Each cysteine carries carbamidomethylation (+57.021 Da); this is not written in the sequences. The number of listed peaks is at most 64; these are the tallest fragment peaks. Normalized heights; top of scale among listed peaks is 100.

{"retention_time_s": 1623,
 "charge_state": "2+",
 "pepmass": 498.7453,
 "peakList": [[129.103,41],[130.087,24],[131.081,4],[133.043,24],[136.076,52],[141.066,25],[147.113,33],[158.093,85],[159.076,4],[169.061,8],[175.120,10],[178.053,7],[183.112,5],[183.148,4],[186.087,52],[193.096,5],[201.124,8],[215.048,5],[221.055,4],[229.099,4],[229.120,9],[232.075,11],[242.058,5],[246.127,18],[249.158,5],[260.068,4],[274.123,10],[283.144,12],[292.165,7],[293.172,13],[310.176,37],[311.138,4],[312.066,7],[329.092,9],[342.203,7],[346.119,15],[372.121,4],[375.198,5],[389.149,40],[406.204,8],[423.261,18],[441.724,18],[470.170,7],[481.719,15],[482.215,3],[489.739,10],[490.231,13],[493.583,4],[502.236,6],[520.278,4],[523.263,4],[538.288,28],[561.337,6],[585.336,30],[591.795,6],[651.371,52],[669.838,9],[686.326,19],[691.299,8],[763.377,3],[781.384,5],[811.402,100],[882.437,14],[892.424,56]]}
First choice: NACLDLYK (firm, 99%)
Modifications: only the fixed ones | Calculated monoisotopic mass: 995.4746 Da | Error: +1.4 ppm | Matched intensity: 71% | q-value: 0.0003 | From protein: Uncharacterized protein (DDB_G0267804, Q55G58) | Protein's organism: Dictyostelium discoideum | Precursor neutral mass: 995.476 Da | Residues the ladder does not order: none
Fragment ions: y6 811.402 | a2 158.093 | b2 186.087 | y5 651.371 | imm(Y) 136.076 | y1-H2O 129.103 | internal CLD 389.149 | y2 310.176 | y1 147.113 | y4 538.288 | y1-NH3 130.087 | imm(C(cam)) 133.043 | y3 423.261 | y7(2+) 441.724 | internal CL-CO 246.127 | b3 346.119 | y7 882.437 | precursor-NH3(2+) 490.231 | internal AC 232.075 | internal CL 274.123 | precursor-H2O(2+) 489.739 | b3-NH3 329.092 | internal LD 229.120 | y6(2+) 406.204 | internal LD-CO 201.124 | b2-NH3 169.061 | y2-H2O 292.165 | internal LDL 342.203 | internal CLDL 502.236 | y4-H2O 520.278

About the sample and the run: In terms of species, the sample is from Dictyostelium discoideum. Experimental condition: strain: AX3; genotype: wild type; treatment: immunoprecipitation with anti-O-Ser-fucose antibody; extract: anti-FOS immunoprecipitate. enzyme=trypsin. Spectra from Q Exactive Plus, fragmentation method HCD.